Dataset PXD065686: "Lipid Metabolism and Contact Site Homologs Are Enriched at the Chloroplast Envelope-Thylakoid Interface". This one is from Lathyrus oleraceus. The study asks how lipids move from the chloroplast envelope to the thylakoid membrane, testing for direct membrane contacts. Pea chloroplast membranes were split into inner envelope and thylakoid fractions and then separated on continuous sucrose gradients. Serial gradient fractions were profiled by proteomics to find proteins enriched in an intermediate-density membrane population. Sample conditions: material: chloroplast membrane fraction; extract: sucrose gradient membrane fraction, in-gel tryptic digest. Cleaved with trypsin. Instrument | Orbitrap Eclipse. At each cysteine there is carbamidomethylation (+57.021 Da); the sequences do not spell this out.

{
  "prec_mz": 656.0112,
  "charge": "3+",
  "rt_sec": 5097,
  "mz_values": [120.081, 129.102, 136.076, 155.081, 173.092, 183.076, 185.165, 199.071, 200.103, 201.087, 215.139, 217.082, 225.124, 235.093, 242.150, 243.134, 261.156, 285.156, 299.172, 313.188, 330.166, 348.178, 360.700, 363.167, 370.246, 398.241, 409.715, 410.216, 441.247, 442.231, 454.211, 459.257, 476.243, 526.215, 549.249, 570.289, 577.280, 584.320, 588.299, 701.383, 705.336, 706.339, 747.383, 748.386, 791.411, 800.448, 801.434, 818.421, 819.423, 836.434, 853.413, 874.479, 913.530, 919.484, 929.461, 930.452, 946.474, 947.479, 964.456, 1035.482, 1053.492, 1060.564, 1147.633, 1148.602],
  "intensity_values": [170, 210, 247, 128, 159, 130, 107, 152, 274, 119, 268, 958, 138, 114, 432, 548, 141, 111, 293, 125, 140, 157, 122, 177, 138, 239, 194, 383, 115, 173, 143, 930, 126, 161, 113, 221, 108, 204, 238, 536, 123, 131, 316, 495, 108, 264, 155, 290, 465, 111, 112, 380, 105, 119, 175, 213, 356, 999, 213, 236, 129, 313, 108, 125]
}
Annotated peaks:
261.16 y2
459.26 y4
588.30 y5
701.38 y6
800.45 y7
913.53 y8
1147.63 y10
201.09 b2
1053.49 b9
129.10 y1-H2O
441.25 y4-H2O
442.23 y4-NH3
570.29 y5-H2O
818.42 y14-NH3^2
183.08 b2-H2O
526.22 b5-H2O
1035.48 b9-H2O
173.09 a2
120.08 imm(F)
136.08 imm(Y)
ID: EAIDDFKYALVLEPTNK 99%
Monoisotopic mass: 1965.0095 Da | Mass error: +1.1 ppm | Matched intensity: 30% | Backbone bonds with an ion: 8 of 16 | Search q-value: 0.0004 | Observed mass: 1965.012 Da